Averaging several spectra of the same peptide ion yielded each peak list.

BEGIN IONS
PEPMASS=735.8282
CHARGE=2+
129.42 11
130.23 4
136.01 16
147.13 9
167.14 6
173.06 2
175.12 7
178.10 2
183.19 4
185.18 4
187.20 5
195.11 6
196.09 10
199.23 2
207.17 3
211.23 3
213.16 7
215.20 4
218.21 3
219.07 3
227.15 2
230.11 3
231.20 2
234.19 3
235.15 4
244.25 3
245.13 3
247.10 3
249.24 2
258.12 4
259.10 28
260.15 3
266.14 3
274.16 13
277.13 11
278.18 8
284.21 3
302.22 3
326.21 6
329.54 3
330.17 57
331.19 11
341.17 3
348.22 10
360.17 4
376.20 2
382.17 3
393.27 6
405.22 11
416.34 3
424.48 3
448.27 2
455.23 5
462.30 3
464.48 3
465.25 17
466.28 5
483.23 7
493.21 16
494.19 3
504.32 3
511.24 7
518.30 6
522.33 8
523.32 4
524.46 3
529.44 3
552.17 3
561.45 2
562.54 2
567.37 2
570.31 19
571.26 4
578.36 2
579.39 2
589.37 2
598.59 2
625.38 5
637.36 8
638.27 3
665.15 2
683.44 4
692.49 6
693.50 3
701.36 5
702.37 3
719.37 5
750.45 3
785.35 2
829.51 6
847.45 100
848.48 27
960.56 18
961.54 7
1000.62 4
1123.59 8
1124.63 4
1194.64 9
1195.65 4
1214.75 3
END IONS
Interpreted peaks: 147.13 [y1 +K], 278.18 [y2 +M], 393.27 [y3 +D], 522.33 [y4 +E], 637.36 [y5 +D], 750.45 [y6 +L], 847.45 [y7 +P], 960.56 [y8 +I], 1123.59 [y9 +Y], 1194.64 [y10 +A], 277.13 [b2 +EM[Oxidation]], 348.22 [b3 +A], 511.24 [b4 +Y], 504.32 [y4-H2O], 829.51 [y7-H2O], 259.10 [b2-H2O], 330.17 [b3-H2O], 493.21 [b4-H2O], 249.24 [a2], 483.23 [a4], 136.01 [Y immonium], 494.19 [b4-H2O isotope], 523.32 [y4 isotope], 638.27 [y5 isotope], 848.48 [y7 isotope], 961.54 [y8 isotope], 1124.63 [y9 isotope], 1195.65 [y10 isotope]
Peptide call: EM[Oxidation]AYIPLDEDMK (confidence 99%)
Modifications: oxidation on M2
Theoretical neutral mass: 1469.6418 Da
Order not shown by the fragments: E1-M2

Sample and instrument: organism=Zea mays. The technique used to fragment the peptides was HCD. Expect fragment mass errors of up to 0.5 m/z.